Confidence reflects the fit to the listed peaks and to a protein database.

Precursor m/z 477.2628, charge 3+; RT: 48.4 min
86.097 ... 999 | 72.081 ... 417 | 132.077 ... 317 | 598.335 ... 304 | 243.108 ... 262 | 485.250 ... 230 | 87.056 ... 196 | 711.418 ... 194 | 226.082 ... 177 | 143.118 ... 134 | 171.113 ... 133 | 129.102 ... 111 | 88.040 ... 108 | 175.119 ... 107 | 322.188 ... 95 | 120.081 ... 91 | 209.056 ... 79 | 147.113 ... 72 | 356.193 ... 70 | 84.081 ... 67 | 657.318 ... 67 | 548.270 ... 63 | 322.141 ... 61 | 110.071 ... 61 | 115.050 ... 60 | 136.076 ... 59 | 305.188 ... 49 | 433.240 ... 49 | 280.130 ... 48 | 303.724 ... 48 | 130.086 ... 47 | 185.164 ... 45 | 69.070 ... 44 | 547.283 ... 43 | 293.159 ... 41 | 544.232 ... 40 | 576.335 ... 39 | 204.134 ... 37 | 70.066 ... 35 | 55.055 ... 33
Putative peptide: FGHMALIINGATGK
Certainty: fairly high, 90%
Modified residues: none
Bond coverage: 6 of 13
Species: Fructobacillus tropaeoli
Residues whose order the peaks leave open: F1-A5, G10-T12
Assignments:
y(1) 147.113
y(2) 204.134
y(5) 433.240
y(6) 547.283
b(5) 544.232
b(6) 657.318
y(1)-H2O 129.102
y(1)-NH3 130.086
int NGA 243.108
int INGA 356.193
Imm-K-NH3 84.081
Imm-L/I 86.097
Imm-N 87.056
Imm-H 110.071
Imm-F 120.081

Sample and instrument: Sample source (organism): Fructobacillus tropaeoli. Conditions of this sample: strain: CRL 2034; material: cell-free extract; medium: MRSf; time: 24 h growth; extract: size-exclusion chromatography selenium peak fraction, trypsin digest. The digesting enzyme was trypsin. How were the spectra acquired? On Q Exactive HF, using HCD.